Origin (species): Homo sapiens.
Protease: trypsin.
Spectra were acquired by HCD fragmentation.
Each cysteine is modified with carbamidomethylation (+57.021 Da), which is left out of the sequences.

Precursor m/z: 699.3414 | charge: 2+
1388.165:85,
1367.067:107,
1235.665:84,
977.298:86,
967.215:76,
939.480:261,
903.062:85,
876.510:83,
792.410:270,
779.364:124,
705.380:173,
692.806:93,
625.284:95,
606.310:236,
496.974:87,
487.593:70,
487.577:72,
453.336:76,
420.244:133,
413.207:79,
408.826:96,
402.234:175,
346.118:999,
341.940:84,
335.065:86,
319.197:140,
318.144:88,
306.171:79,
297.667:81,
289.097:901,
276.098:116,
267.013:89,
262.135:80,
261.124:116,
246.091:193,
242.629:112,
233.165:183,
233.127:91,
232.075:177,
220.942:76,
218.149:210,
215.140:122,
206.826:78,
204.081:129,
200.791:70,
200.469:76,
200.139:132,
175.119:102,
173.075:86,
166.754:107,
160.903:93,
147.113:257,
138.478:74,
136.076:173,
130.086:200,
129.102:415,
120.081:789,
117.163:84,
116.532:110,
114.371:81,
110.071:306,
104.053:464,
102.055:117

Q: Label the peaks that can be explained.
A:
- imm(E), 102.055
- imm(M), 104.053
- imm(F), 120.081
- y1-H2O, 129.102
- y1-NH3, 130.086
- y1, 147.113
- y2-H2O, 200.139
- a2, 204.081
- y2, 218.149
- b2, 232.075
- int MGG, 246.091
- b3, 289.097
- y3, 319.197
- b4, 346.118
- y4-H2O, 402.234
- y4, 420.244
- y6, 606.310
- y7, 705.380
- y8, 792.410
- y9, 939.480

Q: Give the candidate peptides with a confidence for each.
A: (carb)-GMGGLFSVGETTAK
Posterior probability: 99%

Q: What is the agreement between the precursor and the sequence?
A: Calc. m/z 699.3401, error +1.8 ppm.

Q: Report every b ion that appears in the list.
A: b2, b3 and b4.

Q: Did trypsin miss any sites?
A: It has none.